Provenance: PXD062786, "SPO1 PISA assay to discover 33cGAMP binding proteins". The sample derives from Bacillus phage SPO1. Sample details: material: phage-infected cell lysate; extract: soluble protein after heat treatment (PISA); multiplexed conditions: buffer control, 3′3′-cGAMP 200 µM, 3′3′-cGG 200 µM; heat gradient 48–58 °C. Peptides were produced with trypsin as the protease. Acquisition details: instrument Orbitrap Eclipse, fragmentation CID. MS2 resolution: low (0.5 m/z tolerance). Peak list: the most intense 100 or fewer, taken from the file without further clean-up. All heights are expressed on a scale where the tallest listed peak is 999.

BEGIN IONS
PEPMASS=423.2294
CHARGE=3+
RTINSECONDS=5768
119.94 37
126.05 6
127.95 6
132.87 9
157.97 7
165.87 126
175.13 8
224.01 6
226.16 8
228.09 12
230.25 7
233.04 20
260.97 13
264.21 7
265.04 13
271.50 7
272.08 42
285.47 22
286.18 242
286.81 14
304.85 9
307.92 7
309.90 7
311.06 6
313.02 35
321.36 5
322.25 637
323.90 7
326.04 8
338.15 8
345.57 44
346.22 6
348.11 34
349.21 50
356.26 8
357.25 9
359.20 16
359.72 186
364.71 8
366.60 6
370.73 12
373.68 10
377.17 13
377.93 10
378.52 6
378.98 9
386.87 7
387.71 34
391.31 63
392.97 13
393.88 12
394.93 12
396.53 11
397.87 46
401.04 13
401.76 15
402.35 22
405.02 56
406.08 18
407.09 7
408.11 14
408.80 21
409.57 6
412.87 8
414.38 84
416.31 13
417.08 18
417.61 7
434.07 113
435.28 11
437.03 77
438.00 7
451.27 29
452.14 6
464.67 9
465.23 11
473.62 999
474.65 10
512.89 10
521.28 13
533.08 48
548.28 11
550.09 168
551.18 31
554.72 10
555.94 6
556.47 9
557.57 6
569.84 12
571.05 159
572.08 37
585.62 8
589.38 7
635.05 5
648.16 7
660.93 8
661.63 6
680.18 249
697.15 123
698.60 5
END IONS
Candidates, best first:
1. [TMTpro]-EHFLDFR (confidence 95%)
Molecular formula: C53[13C]7H87N13[15N]2O15
Calculated mass: 1266.6682 Da
Precursor mass error: -1.4 ppm
Intensity explained: 71%
Bond coverage: 5 of 6
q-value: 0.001
Stretches of unproven order: F6-R7
Assignments: imm F 119.94; b_2²⁺ 286.18; y_2 322.25; y_5²⁺ 349.21; b_3²⁺ 359.72; b_1 434.07; y_3 437.03; y_3+i 438.00; b_5²⁺ 473.62; y_4-NH3 533.08; y_4 550.09; y_4+i 551.18; b_2 571.05; b_2+i 572.08; y_5-NH3 680.18; y_5 697.15